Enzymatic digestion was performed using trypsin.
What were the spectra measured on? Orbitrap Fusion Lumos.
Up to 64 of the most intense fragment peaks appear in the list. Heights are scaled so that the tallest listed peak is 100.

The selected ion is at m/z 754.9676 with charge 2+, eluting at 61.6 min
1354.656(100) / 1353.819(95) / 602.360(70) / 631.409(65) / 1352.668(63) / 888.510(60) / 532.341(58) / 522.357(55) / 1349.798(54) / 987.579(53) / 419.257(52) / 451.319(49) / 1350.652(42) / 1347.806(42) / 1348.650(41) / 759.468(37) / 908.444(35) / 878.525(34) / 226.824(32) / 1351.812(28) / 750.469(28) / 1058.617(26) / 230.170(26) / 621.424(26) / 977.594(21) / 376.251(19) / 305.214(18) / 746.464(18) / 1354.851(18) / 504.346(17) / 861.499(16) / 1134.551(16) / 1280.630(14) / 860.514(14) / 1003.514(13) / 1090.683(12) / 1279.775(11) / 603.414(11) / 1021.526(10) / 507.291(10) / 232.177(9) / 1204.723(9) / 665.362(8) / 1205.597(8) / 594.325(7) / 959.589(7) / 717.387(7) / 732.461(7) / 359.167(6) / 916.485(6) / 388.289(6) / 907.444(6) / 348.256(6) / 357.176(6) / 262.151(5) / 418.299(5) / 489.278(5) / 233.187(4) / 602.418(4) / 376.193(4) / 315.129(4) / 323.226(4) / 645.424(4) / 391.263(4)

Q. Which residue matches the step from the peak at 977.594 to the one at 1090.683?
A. The distance between the peaks is 113.089, which fits the residue mass of leucine or isoleucine (L/I), 113.084.

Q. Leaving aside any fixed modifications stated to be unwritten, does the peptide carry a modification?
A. Yes, the following: a TMTpro tag on the N-terminus and a TMTpro tag on K8.

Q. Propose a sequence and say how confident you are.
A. (tmtpro)-NINLDIAK(tmtpro) (95%)

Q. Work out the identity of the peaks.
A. [(305.214, "cleaved tag"), (391.263, "a1"), (419.257, "b1"), (451.319, "y1"), (504.346, "a2"), (522.357, "y2"), (532.341, "b2"), (732.461, "y4-H2O"), (750.469, "y4"), (759.468, "b4"), (959.589, "y6-H2O"), (977.594, "y6"), (987.579, "b6"), (1058.617, "b7"), (1090.683, "y7")]
Likely co-fragmented peptide: (tmtpro)-AMSAQDLLNSR (2+, m/z 755.40): y2 262.151, y3 376.193, y4 489.278, b2 507.291, b3 594.325, y5 602.360, b4 665.362, y6 717.387, b6 908.444, y8 916.485, y9 1003.514, b7 1021.526, y10 1134.551